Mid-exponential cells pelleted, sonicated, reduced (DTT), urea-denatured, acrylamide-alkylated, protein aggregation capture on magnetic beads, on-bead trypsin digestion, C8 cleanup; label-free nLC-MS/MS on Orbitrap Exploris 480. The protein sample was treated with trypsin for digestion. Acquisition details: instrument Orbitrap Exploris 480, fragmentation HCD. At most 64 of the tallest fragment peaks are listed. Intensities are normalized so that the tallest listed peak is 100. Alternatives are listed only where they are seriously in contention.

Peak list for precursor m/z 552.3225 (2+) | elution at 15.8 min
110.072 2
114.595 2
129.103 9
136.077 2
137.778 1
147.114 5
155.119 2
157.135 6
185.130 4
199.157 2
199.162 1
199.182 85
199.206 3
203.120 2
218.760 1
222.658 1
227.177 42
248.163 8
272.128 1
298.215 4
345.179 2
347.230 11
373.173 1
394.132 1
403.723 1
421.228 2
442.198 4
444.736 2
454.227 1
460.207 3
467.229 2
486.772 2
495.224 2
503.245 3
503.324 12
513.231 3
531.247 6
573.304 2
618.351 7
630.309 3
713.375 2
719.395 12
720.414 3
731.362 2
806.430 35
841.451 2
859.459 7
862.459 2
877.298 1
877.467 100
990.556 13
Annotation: y1 +K (147.114) | y2 +T (248.163) | y3 +V (347.230) | y5 +GV (503.324) | y6 +D (618.351) | y7 +T (719.395) | y8 +S (806.430) | y8++ (403.723) | y9 +A (877.467) | y10 +L (990.556) | b2 +LL (227.177) | b3 +A (298.215) | y1-H2O (129.103) | y9-H2O (859.459) | y10-H2O++ (486.772) | a2 (199.182) | int(LA-CO) (157.135) | int(LA) (185.130) | int(DGV) (272.128) | int(TDGV) (373.173)
Best match: LLASTDGVVTK
Confidence: 99%
Modified residues: none
Molecular formula: C48H86N12O17
Calculated monoisotopic mass: 1102.6234 Da
Share of listed intensity explained: 85%
Protein: Efflux RND transporter periplasmic adaptor subunit (C3Y92_16865, A0A4P6HQ36)
Observed mass: 1102.630 Da